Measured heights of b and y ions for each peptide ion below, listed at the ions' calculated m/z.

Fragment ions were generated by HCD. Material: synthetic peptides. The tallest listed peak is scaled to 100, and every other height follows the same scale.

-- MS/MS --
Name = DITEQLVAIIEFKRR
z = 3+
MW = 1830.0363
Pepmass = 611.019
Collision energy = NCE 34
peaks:
175.119|7(y1) 229.118|13(b2)
330.166|4(b3) 481.301|2(y7++)
516.819|8(y8++) 566.353|14(y9++)
606.383|2(y4) 622.896|20(y10++)
686.925|36(y11++) 751.446|27(y12++)
801.970|100(y13++)

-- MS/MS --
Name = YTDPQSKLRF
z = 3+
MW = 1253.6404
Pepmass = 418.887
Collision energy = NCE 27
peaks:
265.118|3(b2) 322.187|1(y2)
389.732|2(y6++) 435.271|4(y3)
438.259|100(y7++) 495.772|22(y8++)
546.296|32(y9++) 563.366|3(y4)
650.398|10(y5) 778.457|3(y6)
875.510|5(y7)

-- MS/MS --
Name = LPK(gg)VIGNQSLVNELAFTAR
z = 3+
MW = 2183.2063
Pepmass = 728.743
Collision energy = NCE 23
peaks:
175.119|3(y1) 246.156|6(y2)
347.204|16(y3) 453.282|2(b3)
461.243|5(y8++) 482.782|9(b8++)
494.272|40(y4) 510.777|8(y9++)
526.298|24(b9++) 552.350|6(b4)
565.309|65(y5) 567.319|9(y10++)
582.840|35(b10++) 610.835|2(y11++)
632.375|35(b11++) 665.434|8(b5)
674.865|2(y12++) 678.393|48(y6)
689.396|14(b12++) 722.456|2(b6)
731.886|2(y13++) 753.917|40(b13++)
760.397|2(y14++) 807.436|26(y7)
810.459|15(b14++) 816.939|2(y15++)
836.499|5(b7) 845.978|15(b15++)
919.512|5(b16++) 921.479|100(y8)
964.557|7(b8) 970.036|2(b17++)
1020.547|51(y9) 1051.589|10(b9)
1133.631|12(y10) 1164.674|13(b10)
1220.663|9(y11) 1263.742|9(b11)

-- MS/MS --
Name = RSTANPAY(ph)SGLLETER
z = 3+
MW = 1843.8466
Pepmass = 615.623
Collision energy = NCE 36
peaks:
175.119|13(y1) 265.638|2(b5++)
304.162|3(y2) 314.164|8(b6++)
345.188|1(b3) 349.683|3(b7++)
405.209|14(y3) 416.225|7(b4)
471.197|4(b8++) 530.268|100(b5)
534.252|23(y4) 647.336|33(y5)
658.300|5(y11++) 698.358|31(b7)
760.420|10(y6) 817.441|21(y7)
904.473|31(y8) 941.388|4(b8)
1085.441|12(b10) 1147.503|19(y9)
1198.525|3(b11) 1218.540|3(y10)

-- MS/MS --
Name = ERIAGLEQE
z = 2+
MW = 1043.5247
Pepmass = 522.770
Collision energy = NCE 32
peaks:
148.060|30(y1) 276.119|13(y2)
286.151|6(b2) 385.214|2(b7++)
399.235|3(b3) 470.272|13(b4)
527.294|29(b5) 640.378|86(b6)
769.420|100(b7) 897.479|20(b8)

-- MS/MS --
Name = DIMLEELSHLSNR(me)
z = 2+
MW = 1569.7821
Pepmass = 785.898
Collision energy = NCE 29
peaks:
189.135|5(y1) 229.118|66(b2)
303.178|9(y2) 360.159|72(b3)
390.210|34(y3) 473.243|26(b4)
503.294|25(y4) 549.781|11(y9++)
602.285|21(b5) 606.323|43(y10++)
640.353|55(y5) 671.843|81(y11++)
727.385|100(y6) 728.385|44(y12++)
731.328|27(b6) 840.469|53(y7)
844.412|10(b7) 969.511|56(y8)
1098.554|89(y9) 1181.587|5(b10)
1211.638|46(y10) 1268.619|3(b11)
1342.678|19(y11)

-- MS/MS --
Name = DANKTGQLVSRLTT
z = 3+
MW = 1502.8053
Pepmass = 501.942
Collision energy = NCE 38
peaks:
120.066|12(y1) 187.071|18(b2)
221.113|3(y2) 301.114|4(b3)
358.172|2(b7++) 429.209|5(b4)
490.298|5(y4) 530.257|6(b5)
577.330|100(y5) 585.815|2(b11++)
587.278|6(b6) 602.356|3(y11++)
642.357|3(b12++) 659.378|3(y12++)
676.399|70(y6) 715.337|19(b7)
789.483|23(y7) 828.421|4(b8)
917.541|2(y8) 974.563|10(y9)
1075.611|9(y10)

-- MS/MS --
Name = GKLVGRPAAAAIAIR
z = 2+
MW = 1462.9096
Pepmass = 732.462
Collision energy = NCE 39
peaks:
175.119|99(y1) 186.124|67(b2)
288.203|6(y2) 299.208|40(b3)
359.240|8(y3) 398.276|11(b4)
425.767|2(b9++) 427.266|4(y9++)
455.298|5(b5) 461.285|13(b10++)
472.324|8(y4) 496.804|29(b11++)
505.317|1(y10++) 533.828|5(y11++)
543.361|5(y5) 553.346|6(b12++)
588.864|5(b13++) 611.399|21(b6)
614.398|7(y6) 639.904|4(y13++)
685.436|7(y7) 703.951|1(y14++)
708.452|3(b7) 756.473|8(y8)
779.489|6(b8) 850.526|4(b9)
853.525|100(y9) 921.563|7(b10)
992.600|42(b11) 1066.648|3(y11)
1105.684|12(b12) 1176.721|15(b13)
1289.805|5(b14)